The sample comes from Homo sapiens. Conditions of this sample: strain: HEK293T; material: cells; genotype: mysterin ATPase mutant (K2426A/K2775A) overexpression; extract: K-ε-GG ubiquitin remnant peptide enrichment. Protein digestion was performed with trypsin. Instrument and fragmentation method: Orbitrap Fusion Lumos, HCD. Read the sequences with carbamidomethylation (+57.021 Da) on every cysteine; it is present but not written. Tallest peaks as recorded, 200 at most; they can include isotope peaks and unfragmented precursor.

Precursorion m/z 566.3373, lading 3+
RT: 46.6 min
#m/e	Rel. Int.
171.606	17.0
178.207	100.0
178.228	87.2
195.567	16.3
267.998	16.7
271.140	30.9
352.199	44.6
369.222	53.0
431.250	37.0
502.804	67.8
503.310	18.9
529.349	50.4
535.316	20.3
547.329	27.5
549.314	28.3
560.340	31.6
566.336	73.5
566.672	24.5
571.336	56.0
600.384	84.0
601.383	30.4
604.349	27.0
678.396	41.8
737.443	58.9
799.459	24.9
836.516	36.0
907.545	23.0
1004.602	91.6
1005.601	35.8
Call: VK(+114.04)TLHPAVHAGILAR - almost certain, 99%
Modifications: a diglycine remnant of ubiquitin on K2
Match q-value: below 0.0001
From protein: Bifunctional purine biosynthesis protein ATIC (ATIC, P31939)
Organism: Homo sapiens
Neutral mass: 1695.990 Da
Order not shown by the fragments: T3-L4, G11-R15
Annotated peaks:
| m/z | ion |
|---|---|
| 352.199 | TLH internal |
| 369.222 | y7^2 |
| 431.250 | b7^2 |
| 502.804 | y10^2 |
| 503.310 | y10^2+i |
| 529.349 | y5 |
| 549.314 | b9^2 |
| 560.340 | precursor-H2O^3 |
| 566.336 | precursor^3 |
| 566.672 | precursor^3+i |
| 571.336 | y11^2 |
| 600.384 | y6 |
| 601.383 | y6+i |
| 604.349 | b11-H2O^2 |
| 678.396 | y13^2 |
| 737.443 | y7 |
| 799.459 | y14^2 |
| 836.516 | y8 |
| 907.545 | y9 |
| 1004.602 | y10 |
| 1005.601 | y10+i |